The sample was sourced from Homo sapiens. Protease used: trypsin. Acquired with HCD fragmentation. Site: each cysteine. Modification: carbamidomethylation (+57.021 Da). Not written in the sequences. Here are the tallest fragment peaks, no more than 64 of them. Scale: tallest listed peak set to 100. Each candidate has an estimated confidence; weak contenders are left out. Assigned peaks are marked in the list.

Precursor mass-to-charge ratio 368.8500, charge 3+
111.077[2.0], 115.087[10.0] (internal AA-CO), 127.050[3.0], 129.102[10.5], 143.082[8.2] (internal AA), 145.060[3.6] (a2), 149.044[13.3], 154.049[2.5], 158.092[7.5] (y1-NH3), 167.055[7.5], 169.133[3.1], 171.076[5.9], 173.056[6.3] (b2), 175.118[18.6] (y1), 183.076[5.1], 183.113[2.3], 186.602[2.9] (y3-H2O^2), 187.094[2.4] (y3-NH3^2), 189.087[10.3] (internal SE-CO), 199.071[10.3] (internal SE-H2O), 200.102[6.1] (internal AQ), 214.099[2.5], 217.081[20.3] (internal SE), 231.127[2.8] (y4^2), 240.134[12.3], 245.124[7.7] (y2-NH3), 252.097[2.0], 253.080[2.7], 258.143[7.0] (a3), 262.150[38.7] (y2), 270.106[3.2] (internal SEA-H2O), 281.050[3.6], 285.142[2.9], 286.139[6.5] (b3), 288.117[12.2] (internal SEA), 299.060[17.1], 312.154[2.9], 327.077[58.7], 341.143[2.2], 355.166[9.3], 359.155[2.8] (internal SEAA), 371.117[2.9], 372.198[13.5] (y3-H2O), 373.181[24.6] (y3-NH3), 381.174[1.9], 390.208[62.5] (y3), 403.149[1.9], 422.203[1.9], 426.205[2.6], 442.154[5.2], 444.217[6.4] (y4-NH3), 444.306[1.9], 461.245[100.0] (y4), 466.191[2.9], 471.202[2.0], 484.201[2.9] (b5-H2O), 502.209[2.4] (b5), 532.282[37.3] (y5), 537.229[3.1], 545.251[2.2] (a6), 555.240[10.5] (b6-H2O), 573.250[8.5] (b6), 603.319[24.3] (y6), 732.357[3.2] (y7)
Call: DGLSEAAAQSR
Posterior probability: 90%
Not ruled out: -
Chemical formula: C43H73N15O19 | Monoisotopic mass: 1103.5207 Da | Mass error: +6.7 ppm | Explained intensity: 71% | Stretches of unproven order: D1-G2